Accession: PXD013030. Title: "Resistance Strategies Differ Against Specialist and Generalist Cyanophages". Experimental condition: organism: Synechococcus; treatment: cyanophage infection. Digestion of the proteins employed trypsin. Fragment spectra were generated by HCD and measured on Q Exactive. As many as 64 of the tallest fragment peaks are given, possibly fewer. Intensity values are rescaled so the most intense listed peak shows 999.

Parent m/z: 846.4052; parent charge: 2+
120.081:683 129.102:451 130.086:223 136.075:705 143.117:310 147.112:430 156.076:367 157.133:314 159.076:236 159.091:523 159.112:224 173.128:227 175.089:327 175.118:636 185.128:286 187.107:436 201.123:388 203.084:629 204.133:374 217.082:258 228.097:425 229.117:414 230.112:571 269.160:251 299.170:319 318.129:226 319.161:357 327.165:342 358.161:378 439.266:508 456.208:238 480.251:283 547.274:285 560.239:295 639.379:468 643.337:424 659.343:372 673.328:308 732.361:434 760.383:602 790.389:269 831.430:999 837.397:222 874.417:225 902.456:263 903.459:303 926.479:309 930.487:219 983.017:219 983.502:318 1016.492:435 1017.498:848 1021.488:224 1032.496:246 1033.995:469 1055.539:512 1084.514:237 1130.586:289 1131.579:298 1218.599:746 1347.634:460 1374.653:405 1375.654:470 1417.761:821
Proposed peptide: ASSVEYDDSVTVGILH (confidence 0.99)
Mods: none; Calculated monoisotopic mass: 1690.8050 Da; Precursor error: -5.4 ppm; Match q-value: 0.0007; Neutral mass: 1690.796 Da; Cleavage: one end was not made by the enzyme; Residues the ladder does not order: A1-S2, S3-V4, D7-V10, T11-V12, G13-I14
What each peak is: {"136.08": "imm Y", "156.08": "y1", "159.08": "b2", "228.10": "b3-H2O", "269.16": "y2", "327.17": "b4-H2O", "439.27": "y4", "456.21": "b5-H2O", "639.38": "y6", "837.40": "precursor-H2O++", "1055.54": "y10", "1218.60": "y11", "1347.63": "y12"}